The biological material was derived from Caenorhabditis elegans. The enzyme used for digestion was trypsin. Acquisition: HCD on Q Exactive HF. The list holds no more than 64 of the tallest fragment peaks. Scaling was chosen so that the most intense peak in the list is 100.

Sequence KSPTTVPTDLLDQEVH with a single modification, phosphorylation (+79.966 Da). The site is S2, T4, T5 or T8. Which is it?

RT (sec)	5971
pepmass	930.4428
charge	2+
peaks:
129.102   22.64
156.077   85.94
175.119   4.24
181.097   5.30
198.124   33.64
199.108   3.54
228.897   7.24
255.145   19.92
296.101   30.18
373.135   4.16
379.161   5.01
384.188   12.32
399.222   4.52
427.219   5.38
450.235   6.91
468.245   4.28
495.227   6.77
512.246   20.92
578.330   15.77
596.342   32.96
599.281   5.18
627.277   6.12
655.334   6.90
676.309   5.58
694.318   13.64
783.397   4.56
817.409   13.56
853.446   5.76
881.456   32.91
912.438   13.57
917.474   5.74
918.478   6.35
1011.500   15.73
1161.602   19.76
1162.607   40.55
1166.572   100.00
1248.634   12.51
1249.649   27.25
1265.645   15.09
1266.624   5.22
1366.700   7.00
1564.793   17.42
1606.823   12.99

Site = S2; peptide = KS[Phospho]PTTVPTDLLDQEVH. Checked against b2+ at 296.101 and y14+ at 1564.793: S2 fits, no fit for T4. Checked against b2+ at 296.101, y12+ at 1366.700 and y14+ at 1564.793: S2 fits, no fit for T5. On the basis of b2+ at 296.101, y10+ at 1166.572 and y14+ at 1564.793, the site that fits is S2, not T8.

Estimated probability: 99%
Fragment assignments:
ion	m/z
y1+	156.08
internal-PT-H2O	181.10
b2-H3PO4+	198.12
internal-PT	199.11
y2+	255.15
b2+	296.10
internal-DQE	373.14
y3+	384.19
internal-PTTV	399.22
internal-PTDL	427.22
y4-NH3+	495.23
y4+	512.25
b6-H3PO4+	596.34
y5+	627.28
internal-PTDLLD	655.33
b6-H2O+	676.31
b6+	694.32
y15-H3PO4++	817.41
y7+	853.45
prec-H3PO4++	881.46
y10+	1166.57
y11+	1265.65
y12+	1366.70
y14+	1564.79
b15-H3PO4+	1606.82